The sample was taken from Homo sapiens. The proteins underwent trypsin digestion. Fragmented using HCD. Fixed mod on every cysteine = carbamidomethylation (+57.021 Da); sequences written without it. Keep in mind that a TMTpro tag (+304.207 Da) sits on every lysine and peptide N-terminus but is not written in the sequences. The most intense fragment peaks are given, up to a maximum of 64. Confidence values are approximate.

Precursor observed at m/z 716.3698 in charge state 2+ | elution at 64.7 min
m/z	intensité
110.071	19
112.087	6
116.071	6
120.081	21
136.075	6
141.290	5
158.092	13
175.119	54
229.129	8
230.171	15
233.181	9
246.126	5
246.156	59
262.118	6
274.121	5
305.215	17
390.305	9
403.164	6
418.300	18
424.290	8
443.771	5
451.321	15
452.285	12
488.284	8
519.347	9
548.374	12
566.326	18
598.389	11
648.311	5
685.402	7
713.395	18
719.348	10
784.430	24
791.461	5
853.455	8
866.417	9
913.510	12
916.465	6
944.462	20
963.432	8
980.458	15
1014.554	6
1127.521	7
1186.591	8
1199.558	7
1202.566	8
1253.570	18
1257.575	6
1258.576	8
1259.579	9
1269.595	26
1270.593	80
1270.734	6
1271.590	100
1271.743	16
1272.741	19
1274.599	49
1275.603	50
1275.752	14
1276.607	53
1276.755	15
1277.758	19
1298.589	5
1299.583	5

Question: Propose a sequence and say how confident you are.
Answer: FNFACLEAR
Certainty: 99%

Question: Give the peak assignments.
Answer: 112.087 -> immonium R-NH3, 120.081 -> immonium F, 158.092 -> y1-NH3, 175.119 -> y1, 229.129 -> y2-NH3, 246.156 -> y2, 305.215 -> cleaved tag, 403.164 -> internal CLE, 424.290 -> a1, 452.285 -> b1, 488.284 -> y4, 566.326 -> b2, 648.311 -> y5, 685.402 -> a3, 713.395 -> b3, 719.348 -> y6, 784.430 -> b4, 866.417 -> y7, 916.465 -> a5, 944.462 -> b5, 963.432 -> y8-NH3, 980.458 -> y8, 1186.591 -> b7

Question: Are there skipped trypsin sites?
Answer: Missed cleavages: none.

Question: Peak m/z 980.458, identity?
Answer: The ion y8 gives the peak at m/z 980.458; it corresponds to the last 8 residues (NFACLEAR), charge 1+.

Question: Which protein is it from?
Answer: Malonyl-CoA-acyl carrier protein transacylase, mitochondrial (MCAT, Q8IVS2), residues 204 to 212.

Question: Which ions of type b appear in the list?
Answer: b1, b2, b3, b4, b5 and b7.